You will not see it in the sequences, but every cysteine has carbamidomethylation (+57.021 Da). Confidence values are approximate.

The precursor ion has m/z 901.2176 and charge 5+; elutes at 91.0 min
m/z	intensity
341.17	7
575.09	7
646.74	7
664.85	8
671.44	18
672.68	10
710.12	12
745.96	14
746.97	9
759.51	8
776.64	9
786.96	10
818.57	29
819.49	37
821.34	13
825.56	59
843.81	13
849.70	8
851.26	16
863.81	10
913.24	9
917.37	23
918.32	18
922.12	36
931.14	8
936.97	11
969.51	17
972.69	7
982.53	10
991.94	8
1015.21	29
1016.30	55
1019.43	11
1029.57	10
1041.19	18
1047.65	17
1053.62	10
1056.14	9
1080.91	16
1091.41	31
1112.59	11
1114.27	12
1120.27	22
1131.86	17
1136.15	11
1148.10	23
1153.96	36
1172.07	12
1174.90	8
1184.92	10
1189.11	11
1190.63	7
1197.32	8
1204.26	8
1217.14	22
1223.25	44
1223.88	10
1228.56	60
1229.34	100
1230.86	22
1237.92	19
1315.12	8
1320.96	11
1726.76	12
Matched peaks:
1223.88 y11
1726.76 y15
1080.91 y19 2+
1189.11 y21 2+
1237.92 y22 2+
825.56 y22 3+
982.53 y25 3+
1053.62 y27 3+
1091.41 y28 3+
1120.27 y29 3+
1153.96 y30 3+
1229.34 y32 3+
671.44 b6
818.57 b7
922.12 b16 2+
1015.21 b17 2+
843.81 b22 3+
1315.12 b23 2+
1131.86 y20 2+ or b29 3+
Putative peptide: RDTANLFPQTSLTLHM(ox)WPDTEGTFN(deam)VECLTTDHYTGGMK (50%); alternatively RDTANLFPQTSLTLHM(ox)WPDTEGTFNVECLTTDHYTGGMK at M+1 (30%)
A deamidated peptide is hard to tell from a heavier isotope of the unmodified one.
Neutral mass: 4501.052 Da

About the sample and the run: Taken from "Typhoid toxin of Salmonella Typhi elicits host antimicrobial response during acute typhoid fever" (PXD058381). In terms of species, the sample is from Homo sapiens. The sample: material: blood plasma, immunodepleted of 14 abundant proteins. Cleavage enzyme: trypsin. Spectra were recorded on LTQ Orbitrap Elite using CID fragmentation. Fragment tolerance: 0.5 m/z.